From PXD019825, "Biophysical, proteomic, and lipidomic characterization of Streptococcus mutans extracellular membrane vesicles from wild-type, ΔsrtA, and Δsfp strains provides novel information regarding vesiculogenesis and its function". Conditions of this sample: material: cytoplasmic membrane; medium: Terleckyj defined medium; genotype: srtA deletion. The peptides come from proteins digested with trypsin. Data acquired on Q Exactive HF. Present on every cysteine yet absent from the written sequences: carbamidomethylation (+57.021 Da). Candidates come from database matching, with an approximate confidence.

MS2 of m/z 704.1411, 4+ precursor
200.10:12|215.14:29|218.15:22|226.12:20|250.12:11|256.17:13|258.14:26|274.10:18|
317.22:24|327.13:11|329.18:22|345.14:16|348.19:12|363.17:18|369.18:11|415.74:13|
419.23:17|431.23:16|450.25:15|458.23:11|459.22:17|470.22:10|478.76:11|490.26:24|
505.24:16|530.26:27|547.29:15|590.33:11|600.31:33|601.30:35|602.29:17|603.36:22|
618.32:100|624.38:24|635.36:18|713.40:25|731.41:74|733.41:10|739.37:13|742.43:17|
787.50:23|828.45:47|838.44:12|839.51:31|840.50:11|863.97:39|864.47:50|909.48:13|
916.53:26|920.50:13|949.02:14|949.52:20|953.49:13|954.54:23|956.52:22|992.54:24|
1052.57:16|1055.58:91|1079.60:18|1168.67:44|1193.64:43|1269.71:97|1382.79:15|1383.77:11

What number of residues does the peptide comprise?
Peptide length = 28 residues.

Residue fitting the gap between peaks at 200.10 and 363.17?
Delta = 163.07; match: tyrosine (Y) (residue mass 163.06).

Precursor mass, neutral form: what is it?
The expression (m/z − 1.00728) × 4 evaluates to 2812.535 Da.

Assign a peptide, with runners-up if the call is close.
QAYIAAIVSGLAGDTITITDSKGHIVAK [firm, 99%]

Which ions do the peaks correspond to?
{"y2 +AK": 218.15, "y3 +V": 317.22, "y6 +GHI": 624.38, "y8 +SK": 839.51, "y9 +D": 954.54, "y10 +T": 1055.58, "y11 +I": 1168.67, "y12 +T": 1269.71, "y12++": 635.36, "y13 +I": 1382.79, "y14++ +T": 742.43, "y16++ +GD": 828.45, "y17++ +A": 863.97, "y18++ +L": 920.50, "y19++ +G": 949.02, "y20++ +S": 992.54, "b2 +QA": 200.10, "b3 +Y": 363.17, "b5 +IA": 547.29, "b6 +A": 618.32, "b7 +I": 731.41, "b4-NH3": 459.22, "b5-NH3": 530.26, "b6-H2O": 600.31, "b6-NH3": 601.30, "b7-H2O": 713.40, "b10-H2O": 956.52, "a6": 590.33, "internal TI": 215.14, "internal IAA": 256.17, "internal SGL": 258.14, "internal GDT": 274.10, "internal SGLA": 329.18, "internal AGDT": 345.14, "internal AYI": 348.19, "internal AYIA": 419.23, "y17++ isotope": 864.47, "y19++ isotope": 949.52}

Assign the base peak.
m/z 618.32 is assigned as b6, that is, the first 6 residues (QAYIAA), charge 1+.

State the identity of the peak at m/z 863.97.
Assignment for m/z 863.97: y17++, i.e. the last 17 residues (AGDTITITDSKGHIVAK), charge 2+.

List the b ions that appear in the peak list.
b2, b3, b5, b6 and b7.